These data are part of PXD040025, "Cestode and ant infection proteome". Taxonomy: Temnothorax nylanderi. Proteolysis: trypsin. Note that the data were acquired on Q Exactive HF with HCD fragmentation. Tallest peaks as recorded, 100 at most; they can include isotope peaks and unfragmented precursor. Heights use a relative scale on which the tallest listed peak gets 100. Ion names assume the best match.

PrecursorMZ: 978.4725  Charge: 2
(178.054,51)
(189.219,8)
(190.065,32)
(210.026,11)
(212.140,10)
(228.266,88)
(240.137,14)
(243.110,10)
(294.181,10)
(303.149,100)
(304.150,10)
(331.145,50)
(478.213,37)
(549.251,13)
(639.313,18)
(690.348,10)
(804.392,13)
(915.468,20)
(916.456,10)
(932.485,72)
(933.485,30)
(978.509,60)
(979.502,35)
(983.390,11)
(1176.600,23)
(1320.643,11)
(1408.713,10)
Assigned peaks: 639.313 -> y5+; 932.485 -> y8+; 1176.600 -> y10+; 331.145 -> b2+; 478.213 -> b3+; 549.251 -> b4+; 915.468 -> y8-NH3+; 804.392 -> y15-H2O++; 190.065 -> a1+; 303.149 -> a2+; 294.181 -> int. PPV; 304.150 -> a2+ 13C; 933.485 -> y8+ 13C
Top candidate: (cam)-C(cam)IFASGSPFPPVTYNNK
Est. probability: 0.40
Could also be: none close
Observed mass: 1954.930 Da